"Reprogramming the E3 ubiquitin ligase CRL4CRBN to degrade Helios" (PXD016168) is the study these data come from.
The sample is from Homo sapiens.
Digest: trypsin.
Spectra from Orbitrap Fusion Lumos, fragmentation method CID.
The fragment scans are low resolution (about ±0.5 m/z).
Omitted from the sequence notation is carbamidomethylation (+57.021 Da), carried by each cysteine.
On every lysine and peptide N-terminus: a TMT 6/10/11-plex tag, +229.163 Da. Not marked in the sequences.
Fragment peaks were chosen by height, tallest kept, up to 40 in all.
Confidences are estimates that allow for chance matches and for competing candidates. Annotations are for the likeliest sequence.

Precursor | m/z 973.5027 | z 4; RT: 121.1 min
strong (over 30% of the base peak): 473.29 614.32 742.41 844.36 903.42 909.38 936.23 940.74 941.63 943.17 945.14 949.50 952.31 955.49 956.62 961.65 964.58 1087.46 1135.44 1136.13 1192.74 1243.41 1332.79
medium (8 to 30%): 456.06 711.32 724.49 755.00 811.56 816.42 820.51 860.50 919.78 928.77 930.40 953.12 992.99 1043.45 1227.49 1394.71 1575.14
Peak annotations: 473.29 y(2); 742.41 y(5); 1227.49 y(10); 614.32 y(10) 2+; 992.99 y(17) 2+; 1043.45 y(18) 2+; 1135.44 y(20) 2+; 1192.74 y(21) 2+; 816.42 b(5); 903.42 b(6); 1087.46 b(8); 1394.71 b(11); 811.56 b(13) 2+; 1332.79 b(23) 2+; 1575.14 b(28) 2+; 724.49 y(5)-H2O
Candidates, best first:
1) SQEELSPSPPLLNPSTPQSTESQPTTGEPATPK: 90%
Modified residues: only the fixed ones
Chemical formula: C162[13C]8H274N40[15N]2O61
Mass error: -0.6 ppm
Intensity explained: 40%
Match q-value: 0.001
Species: Homo sapiens
Order not fixed by the main ion series: S1-L5, P7-S8, P9-L11, P14-S15, P17-Q23, P24-E28, P29-T31, P32-K33